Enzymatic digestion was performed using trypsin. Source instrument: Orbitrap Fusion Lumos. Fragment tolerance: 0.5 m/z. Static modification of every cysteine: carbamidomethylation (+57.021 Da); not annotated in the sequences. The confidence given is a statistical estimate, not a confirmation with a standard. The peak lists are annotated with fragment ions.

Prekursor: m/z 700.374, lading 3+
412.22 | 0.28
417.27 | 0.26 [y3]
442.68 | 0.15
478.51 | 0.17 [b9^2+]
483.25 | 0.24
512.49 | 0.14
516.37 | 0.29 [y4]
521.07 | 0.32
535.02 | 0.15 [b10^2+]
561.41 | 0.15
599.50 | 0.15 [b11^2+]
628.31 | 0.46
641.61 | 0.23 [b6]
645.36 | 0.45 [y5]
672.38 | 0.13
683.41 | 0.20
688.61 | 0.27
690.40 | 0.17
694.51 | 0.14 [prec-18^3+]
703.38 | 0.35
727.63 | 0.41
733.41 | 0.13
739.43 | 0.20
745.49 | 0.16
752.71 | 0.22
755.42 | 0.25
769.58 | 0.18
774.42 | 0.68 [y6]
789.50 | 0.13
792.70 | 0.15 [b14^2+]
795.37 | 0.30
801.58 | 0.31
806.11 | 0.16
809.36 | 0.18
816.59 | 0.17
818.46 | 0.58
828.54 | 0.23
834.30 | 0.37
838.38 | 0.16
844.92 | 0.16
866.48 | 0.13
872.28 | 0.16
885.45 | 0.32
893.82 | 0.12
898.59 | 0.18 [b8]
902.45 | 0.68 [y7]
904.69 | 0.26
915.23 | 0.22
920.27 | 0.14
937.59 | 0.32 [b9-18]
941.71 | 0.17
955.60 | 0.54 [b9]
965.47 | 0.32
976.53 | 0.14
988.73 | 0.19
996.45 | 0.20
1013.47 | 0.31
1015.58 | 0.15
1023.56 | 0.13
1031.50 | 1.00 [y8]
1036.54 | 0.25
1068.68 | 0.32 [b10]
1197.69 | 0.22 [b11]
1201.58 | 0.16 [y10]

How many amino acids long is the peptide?
A total of 18 residues.

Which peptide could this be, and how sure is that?
1) SKLKAIEQGIEQEEVQNR [0.99]